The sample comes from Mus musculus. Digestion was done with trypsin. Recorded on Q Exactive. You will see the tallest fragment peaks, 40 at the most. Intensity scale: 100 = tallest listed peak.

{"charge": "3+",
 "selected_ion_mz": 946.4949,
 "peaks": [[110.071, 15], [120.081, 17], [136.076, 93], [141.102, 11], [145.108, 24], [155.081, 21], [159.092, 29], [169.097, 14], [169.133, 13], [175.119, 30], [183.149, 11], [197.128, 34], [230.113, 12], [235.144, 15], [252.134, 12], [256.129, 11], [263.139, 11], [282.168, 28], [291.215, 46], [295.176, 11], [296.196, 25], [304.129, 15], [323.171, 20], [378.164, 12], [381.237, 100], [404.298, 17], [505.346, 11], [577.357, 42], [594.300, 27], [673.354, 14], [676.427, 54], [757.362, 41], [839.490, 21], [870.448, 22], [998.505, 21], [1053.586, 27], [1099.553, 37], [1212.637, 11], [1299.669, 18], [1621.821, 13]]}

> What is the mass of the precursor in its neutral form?
The expression (m/z − 1.00728) × 3 evaluates to 2836.463 Da.

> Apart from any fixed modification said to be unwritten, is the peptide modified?
Yes. Present: an iTRAQ 4-plex tag on the N-terminus.

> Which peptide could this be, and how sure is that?
1. [iTRAQ4plex]-HVPVVYVDYPGPASLTQIYGTFNR, probability 99%

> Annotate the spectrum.
Imm-H 110.071; Imm-F 120.081; Imm-Y 136.076; int PA-CO 141.102; tag ion 145.108; int PG 155.081; int PA 169.097; int VP-CO 169.133; y1 175.119; int VP 197.128; int TQ 230.113; int VY-CO 235.144; int PGP 252.134; int PAS 256.129; int VY 263.139; b1 282.168; int VPV 296.196; int PGPA 323.171; int YVD 378.164; b2 381.237; b4 577.357; y5 594.300; int PVVYVD 673.354; b5 676.427; y6 757.362; b6 839.490; y7 870.448; y8 998.505; b8 1053.586; y9 1099.553; y10 1212.637; y11 1299.669; y15 1621.821